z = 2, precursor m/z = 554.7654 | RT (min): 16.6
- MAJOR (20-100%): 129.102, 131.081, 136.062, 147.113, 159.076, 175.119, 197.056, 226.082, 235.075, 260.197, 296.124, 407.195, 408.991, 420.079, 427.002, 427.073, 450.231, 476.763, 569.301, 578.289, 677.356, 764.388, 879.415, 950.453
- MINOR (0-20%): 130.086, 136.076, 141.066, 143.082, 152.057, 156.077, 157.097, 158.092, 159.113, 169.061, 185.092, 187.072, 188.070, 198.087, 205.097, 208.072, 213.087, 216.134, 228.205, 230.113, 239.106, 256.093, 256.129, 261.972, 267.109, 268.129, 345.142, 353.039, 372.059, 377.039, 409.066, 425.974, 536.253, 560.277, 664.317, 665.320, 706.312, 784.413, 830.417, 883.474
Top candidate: SAADSVQSSTR (prob. 99%)
Molecular formula: C42H73N15O20 | Theoretical neutral mass: 1107.5156 Da | Mass error: +0.6 ppm | Intensity explained: 35% | Bond coverage: 7 of 10 | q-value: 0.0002 | Source protein: Protein FAM83G (FAM83G, A6ND36)
Ion assignments: 131.08 (a2); 141.07 (b2-H2O); 158.09 (y1-NH3); 159.08 (b2); 175.12 (y1); 230.11 (b3); 345.14 (b4); 450.23 (y4); 560.28 (y5-H2O); 578.29 (y5); 677.36 (y6); 764.39 (y7); 879.42 (y8); 950.45 (y9)

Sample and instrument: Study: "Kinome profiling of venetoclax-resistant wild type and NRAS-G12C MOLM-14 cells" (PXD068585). The sample was prepared from Homo sapiens. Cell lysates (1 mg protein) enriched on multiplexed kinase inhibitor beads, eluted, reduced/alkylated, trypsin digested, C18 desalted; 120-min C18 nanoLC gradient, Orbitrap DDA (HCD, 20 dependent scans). Sample details: strain: MOLM-14; material: cells; genotype: NRAS G12C; extract: multiplexed kinase inhibitor bead enrichment. The digest was prepared with trypsin. MS2 spectra: HCD, acquired on Q Exactive HF.